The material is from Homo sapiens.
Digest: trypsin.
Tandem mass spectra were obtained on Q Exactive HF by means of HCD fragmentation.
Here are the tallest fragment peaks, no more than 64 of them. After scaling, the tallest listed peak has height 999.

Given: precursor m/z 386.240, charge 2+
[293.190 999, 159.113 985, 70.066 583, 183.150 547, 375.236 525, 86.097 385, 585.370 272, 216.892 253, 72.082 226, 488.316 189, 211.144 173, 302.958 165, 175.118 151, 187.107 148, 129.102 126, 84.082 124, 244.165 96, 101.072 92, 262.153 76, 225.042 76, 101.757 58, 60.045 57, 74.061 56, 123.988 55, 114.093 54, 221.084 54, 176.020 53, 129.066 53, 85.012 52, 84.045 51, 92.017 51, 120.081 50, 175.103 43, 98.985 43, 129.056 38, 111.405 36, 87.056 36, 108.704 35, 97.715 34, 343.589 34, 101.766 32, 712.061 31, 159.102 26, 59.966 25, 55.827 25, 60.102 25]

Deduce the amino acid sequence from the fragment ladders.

The uncharged mass of the precursor at m/z 386.240 (2+) is 770.465 Da.

y ladder (C-terminus first), start = water + proton (19.018):
y1 175.118: +156.100 = R
y2 262.153: +87.035 = S
y3 375.236: +113.083 = L/I
y4 488.316: +113.080 = L/I
y5 585.370: +97.054 = P
Last y ion to whole peptide (MH+): 186.10 = a gap that may be S + V (this step gives no order)

Sequence with mass gaps: <gap 186.10>PLLSR. Leu and Ile weigh the same, so both are written L.

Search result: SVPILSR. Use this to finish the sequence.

SV accounts for the 186.10 gap (calc. 186.100).
Its calculated mass is 770.465 Da, and the precursor gives 770.465.

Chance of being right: 99%
Fragment ions:
m/z 175.118: y1
m/z 262.153: y2
m/z 375.236: y3
m/z 488.316: y4
m/z 585.370: y5
m/z 293.190: y5++
m/z 187.107: b2
m/z 60.045: a1
m/z 159.113: a2
m/z 183.150: internal PI-CO
m/z 211.144: internal PI
m/z 70.066: imm(P)
m/z 72.082: imm(V)
m/z 86.097: imm(L/I)